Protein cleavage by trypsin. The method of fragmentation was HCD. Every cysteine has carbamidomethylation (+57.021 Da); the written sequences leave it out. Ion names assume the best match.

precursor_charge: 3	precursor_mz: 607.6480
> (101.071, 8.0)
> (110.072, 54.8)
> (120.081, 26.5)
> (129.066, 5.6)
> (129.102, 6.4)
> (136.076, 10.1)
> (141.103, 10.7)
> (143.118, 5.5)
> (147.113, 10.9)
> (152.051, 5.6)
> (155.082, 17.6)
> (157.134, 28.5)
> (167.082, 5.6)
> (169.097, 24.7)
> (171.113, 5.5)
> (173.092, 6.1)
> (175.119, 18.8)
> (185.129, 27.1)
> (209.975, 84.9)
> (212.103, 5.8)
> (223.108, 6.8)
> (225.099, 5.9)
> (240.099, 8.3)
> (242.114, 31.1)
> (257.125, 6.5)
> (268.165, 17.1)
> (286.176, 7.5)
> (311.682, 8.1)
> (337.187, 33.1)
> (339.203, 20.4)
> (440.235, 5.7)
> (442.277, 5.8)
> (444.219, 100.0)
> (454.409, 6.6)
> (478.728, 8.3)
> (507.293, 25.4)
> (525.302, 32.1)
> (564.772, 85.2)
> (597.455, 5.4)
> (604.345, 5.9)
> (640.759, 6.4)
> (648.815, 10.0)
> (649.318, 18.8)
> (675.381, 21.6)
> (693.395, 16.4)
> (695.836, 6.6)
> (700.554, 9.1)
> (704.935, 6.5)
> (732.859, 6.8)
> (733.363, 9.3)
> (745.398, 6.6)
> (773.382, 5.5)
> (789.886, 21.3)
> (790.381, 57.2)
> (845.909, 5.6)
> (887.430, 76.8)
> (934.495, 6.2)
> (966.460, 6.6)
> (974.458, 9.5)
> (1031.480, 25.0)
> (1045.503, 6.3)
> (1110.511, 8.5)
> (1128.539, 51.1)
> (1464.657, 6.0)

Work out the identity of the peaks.
| m/z | ion |
|---|---|
| 147.113 | y1 |
| 790.381 | y7 |
| 887.430 | y8 |
| 444.219 | y8^2 |
| 974.458 | y9 |
| 1031.480 | y10 |
| 1128.539 | y11 |
| 564.772 | y11^2 |
| 648.815 | y13^2 |
| 732.859 | y15^2 |
| 185.129 | b2 |
| 286.176 | b3 |
| 525.302 | b6 |
| 693.395 | b8 |
| 934.495 | b11 |
| 129.102 | y1-H2O |
| 478.728 | y9-H2O^2 |
| 1110.511 | y11-H2O |
| 845.909 | y18-NH3^2 |
| 268.165 | b3-H2O |
| 339.203 | b4-H2O |
| 507.293 | b6-H2O |
| 604.345 | b7-H2O |
| 675.381 | b8-H2O |
| 157.134 | a2 |
| 141.103 | internal-AP-CO |
| 155.082 | internal-PG |
| 169.097 | internal-AP |
| 173.092 | internal-AT |
| 242.114 | internal-PGS |
| 337.187 | internal-APAP |
| 733.363 | y15^2+i |

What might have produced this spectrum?
LATAPAPAPGSPPCELSGK
Est. probability: 99%

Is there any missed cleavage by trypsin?
No missed cleavages.